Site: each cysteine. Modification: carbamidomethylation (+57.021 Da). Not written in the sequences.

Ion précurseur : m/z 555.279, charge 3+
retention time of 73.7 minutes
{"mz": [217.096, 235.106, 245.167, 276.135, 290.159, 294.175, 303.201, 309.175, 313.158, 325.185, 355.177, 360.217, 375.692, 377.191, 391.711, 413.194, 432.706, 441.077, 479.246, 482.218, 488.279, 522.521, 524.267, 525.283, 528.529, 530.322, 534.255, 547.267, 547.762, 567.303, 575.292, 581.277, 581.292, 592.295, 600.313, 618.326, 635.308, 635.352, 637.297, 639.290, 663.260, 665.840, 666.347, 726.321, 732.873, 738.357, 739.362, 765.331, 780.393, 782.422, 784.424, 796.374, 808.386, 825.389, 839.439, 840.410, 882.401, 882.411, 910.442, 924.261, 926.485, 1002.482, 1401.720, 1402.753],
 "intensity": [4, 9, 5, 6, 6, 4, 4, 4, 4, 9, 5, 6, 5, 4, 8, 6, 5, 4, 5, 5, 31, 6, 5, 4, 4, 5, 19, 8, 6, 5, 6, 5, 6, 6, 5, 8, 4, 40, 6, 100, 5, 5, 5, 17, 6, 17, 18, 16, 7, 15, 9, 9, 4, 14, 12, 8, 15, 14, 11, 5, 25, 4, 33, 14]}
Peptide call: YRGFDVSGFFQGVGK (high)
Modifications: none
Elemental formula: C78H110N20O21
Monoisotopic mass: 1662.8154 Da
Intensity explained: 47%
Bonds covered: 9 of 14
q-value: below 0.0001
Protein: TonB-linked outer membrane protein, SusC/RagA family (SAMN05444388_102376, A0A1M5J463)
Residues whose order the peaks leave open: Y1-G3, Q11-G12, V13-K15
Interpreted peaks:
- 276.14: int(FQ)
- 303.20: y3+
- 377.19: b3+
- 391.71: y7++
- 413.19: b7++
- 432.71: b8-H2O++
- 488.28: y5+
- 524.27: b4+
- 618.33: y6-NH3+
- 635.31: y12-H2O++
- 635.35: y6+
- 639.29: b5+
- 738.36: b6+
- 782.42: y7+
- 825.39: b7+
- 839.44: y8+
- 882.41: b8+
- 926.49: y9+

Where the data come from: The biological source of the sample is Flavobacterium johnsoniae. Protease for the digest: trypsin. Measurements were performed with timsTOF Pro as the instrument.